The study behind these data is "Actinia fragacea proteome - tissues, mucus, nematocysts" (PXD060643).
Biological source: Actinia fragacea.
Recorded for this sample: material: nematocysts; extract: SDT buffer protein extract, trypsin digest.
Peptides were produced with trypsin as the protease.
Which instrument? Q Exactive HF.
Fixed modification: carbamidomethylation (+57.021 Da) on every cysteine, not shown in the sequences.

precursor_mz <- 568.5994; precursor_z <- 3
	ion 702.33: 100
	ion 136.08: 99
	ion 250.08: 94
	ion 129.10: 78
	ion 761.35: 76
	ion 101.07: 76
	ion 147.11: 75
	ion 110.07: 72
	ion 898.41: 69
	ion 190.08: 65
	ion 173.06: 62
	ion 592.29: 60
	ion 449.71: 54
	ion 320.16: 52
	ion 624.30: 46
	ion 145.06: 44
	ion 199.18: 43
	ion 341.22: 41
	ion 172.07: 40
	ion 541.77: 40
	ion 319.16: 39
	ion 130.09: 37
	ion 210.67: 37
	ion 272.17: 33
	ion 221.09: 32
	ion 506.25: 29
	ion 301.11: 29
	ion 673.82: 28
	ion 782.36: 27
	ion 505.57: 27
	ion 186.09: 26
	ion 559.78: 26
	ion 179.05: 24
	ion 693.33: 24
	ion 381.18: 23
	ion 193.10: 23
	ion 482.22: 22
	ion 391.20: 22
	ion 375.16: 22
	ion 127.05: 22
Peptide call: DGQGYTAIHHAAYGDK (0.99)
Monoisotopic mass: 1702.7699 Da
Mass error: +3.8 ppm
Explained intensity: 67%
Bonds covered: 12 of 15
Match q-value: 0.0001
Fragment annotation:
	ion 702.33: 100 y13^2+
	ion 136.08: 99 imm Y
	ion 250.08: 94 n/a
	ion 129.10: 78 y1-H2O
	ion 761.35: 76 y7
	ion 101.07: 76 imm Q
	ion 147.11: 75 y1
	ion 110.07: 72 imm H
	ion 898.41: 69 y8
	ion 190.08: 65 n/a
	ion 173.06: 62 b2
	ion 592.29: 60 y11^2+
	ion 449.71: 54 y8^2+
	ion 320.16: 52 n/a
	ion 624.30: 46 y6
	ion 145.06: 44 a2
	ion 199.18: 43 n/a
	ion 341.22: 41 n/a
	ion 172.07: 40 n/a
	ion 541.77: 40 y10^2+
	ion 319.16: 39 y3
	ion 130.09: 37 y1-NH3
	ion 210.67: 37 n/a
	ion 272.17: 33 n/a
	ion 221.09: 32 internal GY
	ion 506.25: 29 y9^2+
	ion 301.11: 29 b3
	ion 673.82: 28 y12^2+
	ion 782.36: 27 n/a
	ion 505.57: 27 n/a
	ion 186.09: 26 internal GQ
	ion 559.78: 26 n/a
	ion 179.05: 24 n/a
	ion 693.33: 24 n/a
	ion 381.18: 23 y7^2+
	ion 193.10: 23 internal GY-CO
	ion 482.22: 22 y4
	ion 391.20: 22 n/a
	ion 375.16: 22 n/a
	ion 127.05: 22 n/a